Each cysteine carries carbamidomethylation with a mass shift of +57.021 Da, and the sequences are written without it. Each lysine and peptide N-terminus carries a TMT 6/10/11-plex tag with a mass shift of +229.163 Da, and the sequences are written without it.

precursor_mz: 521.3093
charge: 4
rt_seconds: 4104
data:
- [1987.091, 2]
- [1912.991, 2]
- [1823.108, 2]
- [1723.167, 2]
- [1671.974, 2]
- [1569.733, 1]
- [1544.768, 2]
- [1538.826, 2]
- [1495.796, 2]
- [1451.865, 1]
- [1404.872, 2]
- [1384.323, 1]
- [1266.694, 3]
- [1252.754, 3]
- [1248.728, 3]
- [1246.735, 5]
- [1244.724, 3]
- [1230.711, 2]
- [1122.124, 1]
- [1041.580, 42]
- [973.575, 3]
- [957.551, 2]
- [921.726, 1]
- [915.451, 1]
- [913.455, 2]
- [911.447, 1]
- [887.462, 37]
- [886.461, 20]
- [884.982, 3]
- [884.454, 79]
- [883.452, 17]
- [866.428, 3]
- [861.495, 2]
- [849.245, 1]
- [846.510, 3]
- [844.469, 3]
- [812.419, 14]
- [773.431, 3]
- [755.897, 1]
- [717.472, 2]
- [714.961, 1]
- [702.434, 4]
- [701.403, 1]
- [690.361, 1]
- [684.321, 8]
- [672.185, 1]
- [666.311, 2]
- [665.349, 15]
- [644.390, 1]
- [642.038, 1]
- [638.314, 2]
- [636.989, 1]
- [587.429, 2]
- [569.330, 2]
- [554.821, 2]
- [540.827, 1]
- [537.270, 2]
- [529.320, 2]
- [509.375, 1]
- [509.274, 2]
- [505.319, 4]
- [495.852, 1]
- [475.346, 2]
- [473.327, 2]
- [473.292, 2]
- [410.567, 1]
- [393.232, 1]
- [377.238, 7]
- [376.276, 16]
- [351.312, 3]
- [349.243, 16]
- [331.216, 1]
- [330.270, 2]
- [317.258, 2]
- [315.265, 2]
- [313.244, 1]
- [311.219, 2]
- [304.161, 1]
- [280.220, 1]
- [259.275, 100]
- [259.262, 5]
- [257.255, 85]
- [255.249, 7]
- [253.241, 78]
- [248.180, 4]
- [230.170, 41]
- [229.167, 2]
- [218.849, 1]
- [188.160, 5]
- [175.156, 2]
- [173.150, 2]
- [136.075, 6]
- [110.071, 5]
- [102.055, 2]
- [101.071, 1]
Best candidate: KTQEYLAEKER - 0.90
PTMs: only the fixed ones
Monoisotopic mass: 2081.2089 Da
Matched intensity: 10%
Backbone bonds with an ion: 7 of 10
Taxon: Mytilus galloprovincialis
Precursor neutral mass: 2081.208 Da
Stretches of unproven order: T2-Q3, A7-E8, E10-R11
Peak identities: y2 304.161 | y3++ 331.216 | y5 861.495 | y7++ 569.330 | y8 1266.694 | y10 1495.796 | b1 587.429 | b4++ 473.292 | b5++ 554.821 | y3-NH3 644.390 | y4-NH3 773.431 | y5-NH3 844.469 | y6-NH3 957.551 | Imm-Q 101.071 | Imm-E 102.055 | Imm-Y 136.075 | cleaved tag 230.170

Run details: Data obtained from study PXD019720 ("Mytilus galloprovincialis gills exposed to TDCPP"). The analysed material came from Mytilus galloprovincialis. Sample details: run type: fraction series; material: gills; mixed conditions: control, solvent control (acetone) and TDCPP 10 µg/L at 7 and 28 days; extract: high pH reversed-phase peptide fraction; fraction: fraction 5. Protease used: trypsin. Note that the instrument was LTQ Orbitrap Elite.